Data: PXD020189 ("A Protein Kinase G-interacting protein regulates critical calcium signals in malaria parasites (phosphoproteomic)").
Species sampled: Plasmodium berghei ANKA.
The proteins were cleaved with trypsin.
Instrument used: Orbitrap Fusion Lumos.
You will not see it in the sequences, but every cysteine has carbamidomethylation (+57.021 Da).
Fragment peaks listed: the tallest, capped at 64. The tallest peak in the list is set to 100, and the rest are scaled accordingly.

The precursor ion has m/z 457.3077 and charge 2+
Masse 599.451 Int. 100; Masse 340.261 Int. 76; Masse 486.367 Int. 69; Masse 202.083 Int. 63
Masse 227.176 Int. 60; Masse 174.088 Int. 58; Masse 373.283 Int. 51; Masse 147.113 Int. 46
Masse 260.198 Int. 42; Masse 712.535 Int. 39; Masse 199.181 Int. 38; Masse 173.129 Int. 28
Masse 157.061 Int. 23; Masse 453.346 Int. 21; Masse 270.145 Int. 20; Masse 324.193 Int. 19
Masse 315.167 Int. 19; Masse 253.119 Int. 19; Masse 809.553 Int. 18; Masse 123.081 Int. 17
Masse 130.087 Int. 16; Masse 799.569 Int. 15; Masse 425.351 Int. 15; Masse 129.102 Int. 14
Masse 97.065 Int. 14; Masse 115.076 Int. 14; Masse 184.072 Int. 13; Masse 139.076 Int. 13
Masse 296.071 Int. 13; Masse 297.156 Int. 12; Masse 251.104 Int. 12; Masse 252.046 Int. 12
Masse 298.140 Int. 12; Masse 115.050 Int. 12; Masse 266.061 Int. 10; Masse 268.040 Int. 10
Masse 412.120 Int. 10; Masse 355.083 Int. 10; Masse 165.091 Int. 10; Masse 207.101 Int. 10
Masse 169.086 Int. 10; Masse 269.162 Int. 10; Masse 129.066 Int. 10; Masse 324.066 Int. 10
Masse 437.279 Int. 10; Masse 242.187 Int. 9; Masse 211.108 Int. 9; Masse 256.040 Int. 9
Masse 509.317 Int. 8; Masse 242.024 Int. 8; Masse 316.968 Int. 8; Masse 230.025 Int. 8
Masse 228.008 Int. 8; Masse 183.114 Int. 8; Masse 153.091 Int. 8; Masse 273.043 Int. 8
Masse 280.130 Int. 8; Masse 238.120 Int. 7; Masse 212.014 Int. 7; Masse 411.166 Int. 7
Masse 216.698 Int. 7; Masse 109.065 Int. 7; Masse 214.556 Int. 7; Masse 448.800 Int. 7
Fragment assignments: 147.113 is y1 +K | 260.198 is y2 +I | 373.283 is y3 +L | 486.367 is y4 +I | 599.451 is y5 +I | 712.535 is y6 +I | 799.569 is y7 +S | 202.083 is b2 +NS | 315.167 is b3 +I | 129.102 is y1-18 | 130.087 is y1-17 | 242.187 is y2-18 | 184.072 is b2-18 | 297.156 is b3-18 | 298.140 is b3-17 | 174.088 is a2 | 448.800 is prec-17^2 | 199.181 is II-28 internal | 227.176 is II internal | 340.261 is III internal | 453.346 is IIIL internal
Possible identities:
1. NSIIILIK 99%
PTMs: none
Theoretical neutral mass: 912.6008 Da
Precursor error: +0.0 ppm
Intensity explained: 61%
Bond coverage: 7 of 7
Neutral mass: 912.601 Da
Order not shown by the fragments: none